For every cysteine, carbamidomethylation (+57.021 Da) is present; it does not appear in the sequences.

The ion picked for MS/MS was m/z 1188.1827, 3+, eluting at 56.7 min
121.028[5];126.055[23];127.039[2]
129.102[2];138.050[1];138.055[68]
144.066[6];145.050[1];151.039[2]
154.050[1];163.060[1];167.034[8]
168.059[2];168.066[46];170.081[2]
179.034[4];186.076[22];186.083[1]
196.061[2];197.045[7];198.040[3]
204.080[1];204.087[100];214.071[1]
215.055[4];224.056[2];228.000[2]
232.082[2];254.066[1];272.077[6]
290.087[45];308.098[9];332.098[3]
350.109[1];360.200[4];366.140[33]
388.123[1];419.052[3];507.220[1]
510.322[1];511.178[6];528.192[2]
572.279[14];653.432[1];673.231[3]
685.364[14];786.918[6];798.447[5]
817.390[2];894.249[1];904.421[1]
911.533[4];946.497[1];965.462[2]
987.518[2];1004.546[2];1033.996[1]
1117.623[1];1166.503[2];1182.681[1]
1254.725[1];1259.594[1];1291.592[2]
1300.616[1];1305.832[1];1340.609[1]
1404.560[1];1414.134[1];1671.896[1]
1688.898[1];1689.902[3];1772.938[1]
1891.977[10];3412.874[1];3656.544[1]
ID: YTGN[+1871.6301]ASALLILPDQGR via the M+2 peak
Confidence in the match: 90%
PTMs: an N-glycan of composition HexNAc3Hex4NeuGc2 on N4
Chemical formula: C144H234N26O77
Monoisotopic mass: 3559.5194 Da
Share of listed intensity explained: 75%
Bonds covered: 6 of 15
Protein match: Serine protease inhibitor A3K (Serpina3k, P07759)
Protein positions: 267-282
Organism: Mus musculus
Measured neutral mass: 3561.526 Da (M+2 peak)
Matched peaks:
ion	m/z
HexNAc fragment oxonium	138.055
HexNAc fragment oxonium	144.066
HexNAc-2H2O oxonium	168.066
HexNAc-H2O oxonium	186.076
HexNAc oxonium	204.087
NeuGc-H2O oxonium	290.087
NeuGc oxonium	308.098
y3	360.200
HexHexNAc oxonium	366.140
b5	507.220
Hex2HexNAc oxonium	528.192
y5	572.279
y6	685.364
y7	798.447
y8	911.533
Y1(2+)	946.497
b10-NH3	987.518
b10	1004.546
b11	1117.623
y11	1182.681
Y0	1688.898
Y0+i	1689.902
Y1	1891.977

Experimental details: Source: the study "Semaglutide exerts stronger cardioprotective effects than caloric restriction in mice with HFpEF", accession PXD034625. Organism(s): Mus musculus. Sample conditions: material: blood plasma. The enzyme used for digestion was trypsin. The data were collected using HCD fragmentation.